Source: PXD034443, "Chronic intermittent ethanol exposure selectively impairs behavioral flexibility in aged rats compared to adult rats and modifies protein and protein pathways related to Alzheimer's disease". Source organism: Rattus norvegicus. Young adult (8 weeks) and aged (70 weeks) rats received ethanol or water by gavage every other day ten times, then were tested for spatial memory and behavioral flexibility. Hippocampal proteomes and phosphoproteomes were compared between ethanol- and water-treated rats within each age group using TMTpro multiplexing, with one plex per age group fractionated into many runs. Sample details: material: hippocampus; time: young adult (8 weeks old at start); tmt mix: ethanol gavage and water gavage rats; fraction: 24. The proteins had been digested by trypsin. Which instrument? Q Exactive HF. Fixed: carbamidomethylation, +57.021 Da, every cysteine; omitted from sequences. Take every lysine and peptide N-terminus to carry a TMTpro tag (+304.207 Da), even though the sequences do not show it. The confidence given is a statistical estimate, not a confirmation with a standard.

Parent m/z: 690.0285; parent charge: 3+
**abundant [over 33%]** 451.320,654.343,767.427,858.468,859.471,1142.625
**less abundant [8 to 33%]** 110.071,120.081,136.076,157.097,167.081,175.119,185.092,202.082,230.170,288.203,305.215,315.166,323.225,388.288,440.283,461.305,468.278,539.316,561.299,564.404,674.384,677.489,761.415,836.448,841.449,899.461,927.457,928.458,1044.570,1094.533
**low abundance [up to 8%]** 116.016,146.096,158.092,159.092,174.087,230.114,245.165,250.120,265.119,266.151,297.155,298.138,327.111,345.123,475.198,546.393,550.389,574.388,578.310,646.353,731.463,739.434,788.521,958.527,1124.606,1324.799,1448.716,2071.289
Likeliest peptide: YADLCPSVPSLSGEIR, probability 0.99
Modifications: only the fixed ones; Formula: C84[13C]7H147N21[15N]2O29S; Theoretical neutral mass: 2067.0631 Da; Cleavages seen: 12 of 15; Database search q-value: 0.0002; Protein match: E3 ubiquitin-protein ligase Praja-2 (Pja2, Q63364); Measured neutral mass: 2067.064 Da
Marked peaks: 136.076 is imm. Y; 158.092 is y1-NH3; 175.119 is y1; 288.203 is y2; 305.215 is intact tag; 327.111 is int. CPS-H2O; 345.123 is int. CPS; 440.283 is a1; 468.278 is b1; 539.316 is b2; 561.299 is y5; 654.343 is b3; 674.384 is y6; 739.434 is a4; 761.415 is y7; 767.427 is b4; 841.449 is y8-NH3; 858.468 is y8; 899.461 is a5; 927.457 is b5; 1044.570 is y10; 1124.606 is y11-NH3